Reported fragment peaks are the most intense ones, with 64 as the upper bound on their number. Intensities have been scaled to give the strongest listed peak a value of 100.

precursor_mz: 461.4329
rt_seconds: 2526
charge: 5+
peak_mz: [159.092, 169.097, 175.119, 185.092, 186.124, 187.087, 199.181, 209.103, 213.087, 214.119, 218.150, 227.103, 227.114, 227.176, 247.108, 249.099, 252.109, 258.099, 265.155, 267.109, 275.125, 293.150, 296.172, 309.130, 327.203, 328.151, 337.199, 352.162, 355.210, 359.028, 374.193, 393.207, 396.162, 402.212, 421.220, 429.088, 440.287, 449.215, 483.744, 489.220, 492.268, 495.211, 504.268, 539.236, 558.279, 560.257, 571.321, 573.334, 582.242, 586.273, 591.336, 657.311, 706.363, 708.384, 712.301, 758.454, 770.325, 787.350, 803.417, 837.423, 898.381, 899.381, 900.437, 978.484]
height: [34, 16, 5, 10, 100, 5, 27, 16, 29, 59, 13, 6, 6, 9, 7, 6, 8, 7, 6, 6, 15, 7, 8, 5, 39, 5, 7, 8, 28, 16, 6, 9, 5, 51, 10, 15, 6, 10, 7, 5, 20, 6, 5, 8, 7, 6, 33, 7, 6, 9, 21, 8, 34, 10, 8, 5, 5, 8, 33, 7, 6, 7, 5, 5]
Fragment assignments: y2+ +AK = 218.15; y3+ +H = 355.21; y4+ +H = 492.27; y5+ +V = 591.34; y5++ = 296.17; y6+ +D = 706.36; y7+ +P = 803.42; y7++ = 402.21; y8++ +Y = 483.74; b2+ +NV = 214.12; b3+ +I = 327.20; b4+ +I = 440.29; y3-H2O+ = 337.20; y7-H2O++ = 393.21; a2+ = 186.12; int PD-CO = 185.09; int II-CO = 199.18; int HA = 209.10; int PD = 213.09; int II = 227.18; int NH = 252.11; int HH = 275.13; int GNH = 309.13; int DVH = 352.16; int VHH = 374.19; int GNHS = 396.16; int PDVH = 449.22; int DVHH = 489.22; int WGNH = 495.21; int PDVHH = 586.27; int PDVHHA = 657.31; Imm-W = 159.09
Call: NVIIWGNHSSTQYPDVHHAK
Confidence: 0.99
Next best: n/a
Elemental formula: C103H151N31O30
Monoisotopic mass: 2302.1243 Da
Error: +1.6 ppm
Share of listed intensity explained: 71%
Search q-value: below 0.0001
Organism: Dicentrarchus labrax
Residues the ladder does not order: N1-V2, W5-Q12, A19-K20

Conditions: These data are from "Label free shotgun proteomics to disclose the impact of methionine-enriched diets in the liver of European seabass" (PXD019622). Sample origin: Dicentrarchus labrax. Sample details: material: liver; time: 85 days of feeding. The sample was digested using trypsin. Mass spectrometer used: Q Exactive.